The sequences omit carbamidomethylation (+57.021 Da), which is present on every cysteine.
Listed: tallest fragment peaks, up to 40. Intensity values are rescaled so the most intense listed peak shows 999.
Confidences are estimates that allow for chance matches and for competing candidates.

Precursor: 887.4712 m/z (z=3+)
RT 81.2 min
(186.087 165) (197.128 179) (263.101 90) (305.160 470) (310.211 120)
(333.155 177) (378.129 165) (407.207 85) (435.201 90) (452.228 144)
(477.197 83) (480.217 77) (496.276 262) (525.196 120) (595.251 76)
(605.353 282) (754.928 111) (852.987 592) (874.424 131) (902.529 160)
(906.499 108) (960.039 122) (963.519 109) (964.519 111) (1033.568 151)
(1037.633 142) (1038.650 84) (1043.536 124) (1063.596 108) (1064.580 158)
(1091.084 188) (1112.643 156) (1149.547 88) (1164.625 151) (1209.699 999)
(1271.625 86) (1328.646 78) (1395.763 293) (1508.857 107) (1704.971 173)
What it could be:
- AGGFFDFDVPVIGEPPPKKEWSLK, 90%
Modifications: none | Precursor error: +8.7 ppm | Bond coverage: 11 of 23 | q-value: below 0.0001
Fragment matches:
186.087,b3
197.128,int(VP)
263.101,int(FD)
305.160,a4
310.211,int(PVI)
333.155,b4
378.129,int(DFD)
477.197,int(DFDV)
496.276,int(PVIGE)
525.196,int(FDFD)
595.251,b6
605.353,y10(2+)
754.928,y13(2+)
852.987,y15(2+)
902.529,y16(2+)
960.039,y17(2+)
1033.568,y18(2+)
1091.084,y19(2+)
1112.643,y9
1164.625,y20(2+)
1209.699,y10
1395.763,y12
1508.857,y13
1704.971,y15

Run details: The sample under study is from Nasonia vitripennis. The protein sample was treated with trypsin for digestion. Data acquired on Q Exactive HF.